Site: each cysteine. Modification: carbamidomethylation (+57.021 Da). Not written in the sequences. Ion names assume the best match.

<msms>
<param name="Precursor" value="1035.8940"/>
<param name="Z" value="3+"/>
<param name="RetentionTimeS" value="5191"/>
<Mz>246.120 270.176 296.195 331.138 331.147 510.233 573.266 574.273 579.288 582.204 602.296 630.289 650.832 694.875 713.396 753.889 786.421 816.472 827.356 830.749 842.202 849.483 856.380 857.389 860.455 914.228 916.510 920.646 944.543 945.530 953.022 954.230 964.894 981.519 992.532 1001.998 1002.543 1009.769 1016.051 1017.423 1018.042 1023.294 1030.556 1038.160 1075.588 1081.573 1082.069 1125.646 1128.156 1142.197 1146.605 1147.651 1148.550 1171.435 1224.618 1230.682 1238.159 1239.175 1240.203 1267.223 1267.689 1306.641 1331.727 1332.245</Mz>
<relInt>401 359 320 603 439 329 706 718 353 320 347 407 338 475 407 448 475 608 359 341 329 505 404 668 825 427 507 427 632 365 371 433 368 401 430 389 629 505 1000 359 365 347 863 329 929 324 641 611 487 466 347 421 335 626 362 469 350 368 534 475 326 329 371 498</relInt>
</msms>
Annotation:
- b3, 331.147
- b5, 573.266
- a6, 602.296
- b6, 630.289
- b14++, 753.889
- b8, 856.380
- b17++, 916.510
- y8, 944.543
- b19++, 1016.051
- y9, 1075.588
- b20++, 1081.573
- b20++ 13C, 1082.069
- y20++, 1125.646
- y10, 1146.605
- y23++, 1267.223
- y24++, 1331.727
Best candidate: GCILEGPEPSQLKPLVIQAMPTLIELMK
Est. probability: 90%
Chemical formula: C139H237N33O40S3
Precursor mass error: -2.8 ppm
Explained intensity: 29%
Bond coverage: 10 of 27
Protein: Importin subunit beta-1 (KPNB1, Q14974)
Location: 391-418
Observed mass: 3104.660 Da
Order not shown by the fragments: G1-I3, P7-E8, P9-P14, L15-I17, P21-K28

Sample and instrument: Species of origin: Homo sapiens. Experimental condition: material: esophagogastric junction tissue. Protease for the digest: trypsin. Which instrument? autoflex.